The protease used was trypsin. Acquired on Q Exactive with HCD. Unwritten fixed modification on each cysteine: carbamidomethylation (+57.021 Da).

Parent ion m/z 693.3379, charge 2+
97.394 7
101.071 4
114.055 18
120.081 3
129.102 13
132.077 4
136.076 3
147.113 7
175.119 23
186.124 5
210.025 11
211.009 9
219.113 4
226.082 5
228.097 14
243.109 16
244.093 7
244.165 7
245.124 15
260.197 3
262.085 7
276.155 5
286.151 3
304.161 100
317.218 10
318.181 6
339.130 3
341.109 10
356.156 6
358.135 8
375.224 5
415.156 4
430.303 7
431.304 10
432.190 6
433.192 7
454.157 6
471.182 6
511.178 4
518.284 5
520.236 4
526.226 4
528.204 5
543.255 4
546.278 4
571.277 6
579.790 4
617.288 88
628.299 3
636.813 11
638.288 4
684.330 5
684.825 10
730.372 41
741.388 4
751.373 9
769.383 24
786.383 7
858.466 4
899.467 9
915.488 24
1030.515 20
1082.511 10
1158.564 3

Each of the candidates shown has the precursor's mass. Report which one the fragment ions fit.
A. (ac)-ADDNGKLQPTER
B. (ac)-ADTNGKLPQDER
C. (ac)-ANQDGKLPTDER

C
b and y ions that find a matching peak: 5 for A, 5 for B and 18 for C.

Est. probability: 0.99
Annotated peaks:
101.071 imm(Q)
114.055 b1
175.119 y1
186.124 internal GK
228.097 b2
243.109 internal NQ
244.093 internal QD
286.151 y2-H2O
304.161 y2
339.130 b3-NH3
356.156 b3
358.135 internal NQD
415.156 internal NQDG
454.157 b4-NH3
471.182 b4
511.178 b5-NH3
520.236 y4
528.204 b5
571.277 y10-NH3²⁺
579.790 y10²⁺
617.288 y5
628.299 y11-NH3²⁺
636.813 y11²⁺
638.288 b6-H2O
684.330 precursor-H2O²⁺
684.825 precursor-NH3²⁺
730.372 y6
741.388 a7
751.373 b7-H2O
769.383 b7
858.466 y7
915.488 y8
1030.515 y9
1082.511 b10
1158.564 y10